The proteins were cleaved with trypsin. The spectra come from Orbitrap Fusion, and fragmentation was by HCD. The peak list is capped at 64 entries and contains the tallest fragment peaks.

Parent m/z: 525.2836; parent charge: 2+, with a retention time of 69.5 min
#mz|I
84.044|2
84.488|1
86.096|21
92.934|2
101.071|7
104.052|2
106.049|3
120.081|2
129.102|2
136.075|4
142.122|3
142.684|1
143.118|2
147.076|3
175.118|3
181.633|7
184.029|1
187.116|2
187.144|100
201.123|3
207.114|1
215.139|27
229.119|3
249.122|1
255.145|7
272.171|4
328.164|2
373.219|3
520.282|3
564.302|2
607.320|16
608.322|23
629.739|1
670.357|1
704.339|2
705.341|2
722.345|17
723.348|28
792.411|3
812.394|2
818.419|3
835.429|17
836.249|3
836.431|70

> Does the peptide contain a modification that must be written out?
No, none to report.

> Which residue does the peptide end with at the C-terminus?
Residue: arginine (R).

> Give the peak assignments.
187.144 [a2] | 215.139 [b2] | 86.096 [immonium L/I] | 722.345 [y6] | 835.429 [y7] | 607.320 [y5] | 255.145 [y2-NH3] | 272.171 [y2] | 175.118 [y1] | 373.219 [y3] | 229.119 [internal-ID] | 201.123 [internal-ID-CO] | 520.282 [y4] | 120.081 [immonium F] | 704.339 [y6-H2O] | 249.122 [internal-FT]

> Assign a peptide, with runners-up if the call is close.
1. TIIDSFTPR - 99%

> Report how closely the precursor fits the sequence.
m/z calculated: 525.2849. Resulting error: -2.5 ppm.